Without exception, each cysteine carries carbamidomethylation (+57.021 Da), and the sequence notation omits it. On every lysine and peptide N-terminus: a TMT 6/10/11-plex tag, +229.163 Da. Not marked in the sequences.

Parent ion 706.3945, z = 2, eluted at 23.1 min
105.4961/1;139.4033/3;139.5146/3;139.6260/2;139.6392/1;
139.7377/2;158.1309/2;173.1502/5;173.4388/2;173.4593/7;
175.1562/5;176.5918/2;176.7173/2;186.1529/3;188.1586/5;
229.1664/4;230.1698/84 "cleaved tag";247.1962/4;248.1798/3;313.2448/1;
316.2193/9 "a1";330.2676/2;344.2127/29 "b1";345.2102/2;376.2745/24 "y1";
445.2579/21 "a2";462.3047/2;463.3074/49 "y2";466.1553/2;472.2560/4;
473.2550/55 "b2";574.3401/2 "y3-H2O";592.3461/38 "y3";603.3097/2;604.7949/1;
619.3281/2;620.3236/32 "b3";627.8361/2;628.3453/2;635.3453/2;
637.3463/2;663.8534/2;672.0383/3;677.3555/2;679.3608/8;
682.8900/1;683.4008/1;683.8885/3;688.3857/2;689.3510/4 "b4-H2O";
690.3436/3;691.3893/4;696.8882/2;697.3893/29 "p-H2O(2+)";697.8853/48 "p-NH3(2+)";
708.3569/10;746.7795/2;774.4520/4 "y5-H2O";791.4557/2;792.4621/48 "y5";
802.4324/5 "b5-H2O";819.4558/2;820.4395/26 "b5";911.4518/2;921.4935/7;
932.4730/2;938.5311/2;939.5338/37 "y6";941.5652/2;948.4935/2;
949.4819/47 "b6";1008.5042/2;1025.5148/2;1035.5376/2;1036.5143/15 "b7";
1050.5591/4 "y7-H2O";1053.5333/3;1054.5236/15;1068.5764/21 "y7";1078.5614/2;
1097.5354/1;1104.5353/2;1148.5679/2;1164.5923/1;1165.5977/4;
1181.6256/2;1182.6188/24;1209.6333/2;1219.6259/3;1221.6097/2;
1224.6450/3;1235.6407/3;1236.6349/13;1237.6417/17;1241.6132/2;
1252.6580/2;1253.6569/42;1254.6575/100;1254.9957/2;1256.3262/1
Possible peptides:
  NEFSLESK [likely]
  NEFSIESK [long shot]
The sequence fits with Ile and with Leu.
Precursor neutral mass: 1410.774 Da

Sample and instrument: The sample material stems from Arabidopsis thaliana. Quantitative proteomics of Arabidopsis thaliana seedlings comparing the gr1 mutant with wild type. Samples were TMT 6-plex labelled, pooled and fractionated by high pH reverse-phase HPLC, so each run is one fraction of the mixed sample. The peptides result from digestion with trypsin. Tandem mass spectra were obtained on Q Exactive by means of HCD fragmentation.